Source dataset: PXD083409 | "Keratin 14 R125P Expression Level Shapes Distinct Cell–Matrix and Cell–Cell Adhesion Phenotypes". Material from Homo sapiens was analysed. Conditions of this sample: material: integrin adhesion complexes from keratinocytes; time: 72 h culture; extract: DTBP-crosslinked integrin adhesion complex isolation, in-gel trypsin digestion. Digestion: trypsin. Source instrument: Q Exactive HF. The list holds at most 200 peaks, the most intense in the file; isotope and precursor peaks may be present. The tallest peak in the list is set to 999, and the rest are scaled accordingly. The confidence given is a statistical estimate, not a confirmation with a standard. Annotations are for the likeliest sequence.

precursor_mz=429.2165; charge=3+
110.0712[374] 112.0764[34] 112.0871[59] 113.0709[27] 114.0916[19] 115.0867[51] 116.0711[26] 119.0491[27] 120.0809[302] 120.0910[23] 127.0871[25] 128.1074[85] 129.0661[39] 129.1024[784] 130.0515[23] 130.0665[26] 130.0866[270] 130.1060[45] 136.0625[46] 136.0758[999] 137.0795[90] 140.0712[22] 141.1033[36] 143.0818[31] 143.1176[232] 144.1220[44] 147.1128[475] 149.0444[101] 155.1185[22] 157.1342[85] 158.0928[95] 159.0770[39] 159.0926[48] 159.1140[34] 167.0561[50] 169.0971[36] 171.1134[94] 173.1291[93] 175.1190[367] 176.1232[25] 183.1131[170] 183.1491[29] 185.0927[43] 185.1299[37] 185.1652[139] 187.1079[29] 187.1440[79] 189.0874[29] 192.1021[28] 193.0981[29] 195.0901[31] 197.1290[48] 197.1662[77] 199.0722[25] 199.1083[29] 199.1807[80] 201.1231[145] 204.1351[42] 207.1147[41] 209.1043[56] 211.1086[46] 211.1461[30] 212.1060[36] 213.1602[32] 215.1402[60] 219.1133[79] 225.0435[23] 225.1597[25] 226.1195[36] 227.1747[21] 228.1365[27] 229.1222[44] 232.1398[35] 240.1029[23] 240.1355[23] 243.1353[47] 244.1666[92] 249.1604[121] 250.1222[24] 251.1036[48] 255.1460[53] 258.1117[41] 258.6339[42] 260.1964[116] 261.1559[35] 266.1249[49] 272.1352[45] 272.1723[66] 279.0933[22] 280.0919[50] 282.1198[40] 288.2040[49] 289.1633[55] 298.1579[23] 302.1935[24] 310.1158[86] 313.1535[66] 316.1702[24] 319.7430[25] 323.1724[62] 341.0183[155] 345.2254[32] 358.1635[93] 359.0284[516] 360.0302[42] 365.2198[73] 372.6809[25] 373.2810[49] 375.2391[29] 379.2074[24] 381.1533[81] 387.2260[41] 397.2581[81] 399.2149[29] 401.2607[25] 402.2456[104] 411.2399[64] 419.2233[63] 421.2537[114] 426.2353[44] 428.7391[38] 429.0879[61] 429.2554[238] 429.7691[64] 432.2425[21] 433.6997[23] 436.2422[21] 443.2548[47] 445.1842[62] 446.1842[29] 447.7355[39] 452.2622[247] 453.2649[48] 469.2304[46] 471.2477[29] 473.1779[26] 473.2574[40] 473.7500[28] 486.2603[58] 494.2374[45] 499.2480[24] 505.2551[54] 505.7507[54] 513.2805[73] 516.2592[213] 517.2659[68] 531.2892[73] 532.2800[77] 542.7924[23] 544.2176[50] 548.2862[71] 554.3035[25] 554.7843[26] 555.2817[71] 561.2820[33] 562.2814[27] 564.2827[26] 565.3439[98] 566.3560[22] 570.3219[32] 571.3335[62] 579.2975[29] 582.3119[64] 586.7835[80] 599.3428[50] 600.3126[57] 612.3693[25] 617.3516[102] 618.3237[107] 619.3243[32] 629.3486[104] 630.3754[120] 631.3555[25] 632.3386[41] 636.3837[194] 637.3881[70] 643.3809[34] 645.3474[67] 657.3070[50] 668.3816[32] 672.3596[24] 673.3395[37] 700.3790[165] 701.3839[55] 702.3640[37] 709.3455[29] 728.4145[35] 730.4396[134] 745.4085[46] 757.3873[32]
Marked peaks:
y1 +R	175.1190
y2 +P	272.1723
y4 +PM(+15.99)	516.2592
y4(2+)	258.6339
y5 +L	629.3486
y6 +A	700.3790
y7(2+) +H	419.2233
y8(2+) +G	447.7355
y9(2+) +N(+0.98)	505.2551
y10(2+) +Y	586.7835
b6	657.3070
y1-NH3	158.0928
y2-NH3	255.1460
y4-CH4SO	452.2622
y4-NH3(2+)	250.1222
y5-CH4SO	565.3439
y6-CH4SO	636.3837
y7-CH4SO(2+)	387.2260
y10-CH4SO(2+)	554.7843
a2	249.1604
internal-GHA	266.1249
internal-N(+0.98)GH	310.1158
internal-GHAL	379.2074
internal-N(+0.98)GHA	381.1533
internal-YN(+0.98)GH	473.1779
H immonium	110.0712
R-NH3 immonium	112.0871
Y immonium	136.0758
Y immonium isotope	137.0795
y1 isotope	176.1232
y4-CH4SO isotope	453.2649
y4 isotope	517.2659
y6-CH4SO isotope	637.3881
y6 isotope	701.3839
Sequence: LYN(+0.98)GHALPM(+15.99)PR
Probability: 85%
Also possible: LYN(+0.98)GHALP(+15.99)MPR, probability 10%
The doubt is over which residue is modified.
Calculated mass: 1284.6285 Da
Explained intensity: 29%
Protein match: Peroxidasin homolog (PXDN, Q92626)
Taxon: Homo sapiens
Measured neutral mass: 1284.628 Da
Order taken from the database: P8-M9